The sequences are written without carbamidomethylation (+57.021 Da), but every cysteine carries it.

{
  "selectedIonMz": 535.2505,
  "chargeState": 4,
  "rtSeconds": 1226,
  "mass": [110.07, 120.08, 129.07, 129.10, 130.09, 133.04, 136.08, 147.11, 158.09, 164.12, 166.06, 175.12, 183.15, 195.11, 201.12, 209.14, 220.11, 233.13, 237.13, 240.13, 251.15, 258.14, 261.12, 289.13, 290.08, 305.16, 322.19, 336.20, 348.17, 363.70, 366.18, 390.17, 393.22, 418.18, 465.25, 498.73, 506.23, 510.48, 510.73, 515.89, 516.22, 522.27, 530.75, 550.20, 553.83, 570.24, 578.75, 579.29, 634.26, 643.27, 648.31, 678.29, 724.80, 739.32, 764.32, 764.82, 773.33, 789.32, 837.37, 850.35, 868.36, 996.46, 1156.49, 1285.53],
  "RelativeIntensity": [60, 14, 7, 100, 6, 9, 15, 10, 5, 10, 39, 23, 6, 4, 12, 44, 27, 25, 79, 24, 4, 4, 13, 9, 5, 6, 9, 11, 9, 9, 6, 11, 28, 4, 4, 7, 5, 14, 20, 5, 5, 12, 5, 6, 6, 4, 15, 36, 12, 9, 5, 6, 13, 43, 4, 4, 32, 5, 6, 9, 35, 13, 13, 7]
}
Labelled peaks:
* 175.12 = y1+
* 322.19 = y2+
* 393.22 = y3+
* 522.27 = y4+
* 579.29 = y5+
* 739.32 = y6+
* 868.36 = y7+
* 996.46 = y8+
* 498.73 = y8++
* 1156.49 = y9+
* 578.75 = y9++
* 1285.53 = y10+
* 643.27 = y10++
* 724.80 = y11++
* 773.33 = y12++
* 515.89 = y12+++
* 837.37 = y13++
* 510.48 = y16++++
* 237.13 = b2+
* 336.20 = b3+
* 465.25 = b4+
* 233.13 = b4++
* 158.09 = y1-NH3+
* 305.16 = y2-NH3+
* 850.35 = y7-H2O+
* 570.24 = y9-NH3++
* 634.26 = y10-H2O++
* 764.32 = y12-H2O++
* 764.82 = y12-NH3++
* 209.14 = a2+
* 530.75 = parent-H2O++++
* 240.13 = int(EK-H2O)
* 258.14 = int(EK)
* 261.12 = int(PY)
* 289.13 = int(CK)
* 290.08 = int(EC)
* 348.17 = int(HVE-H2O)
* 366.18 = int(HVE)
* 390.17 = int(PYE)
* 418.18 = int(ECK)
* 550.20 = int(PYEC)
* 678.29 = int(PYECK)
* 110.07 = Imm-H
* 120.08 = Imm-F
* 133.04 = Imm-C(cam)
* 136.08 = Imm-Y
* 510.73 = y16++++ isotope
* 516.22 = y12+++ isotope
Match: VHVEKPYECKECGEAFR 0.99
Calculated mass: 2136.9721 Da | Mass error: +0.4 ppm | Backbone bonds with an ion: 16 of 16

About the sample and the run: Experimental condition: run type: standard. Which fragmentation method? HCD. Sample: chemically synthesised peptides.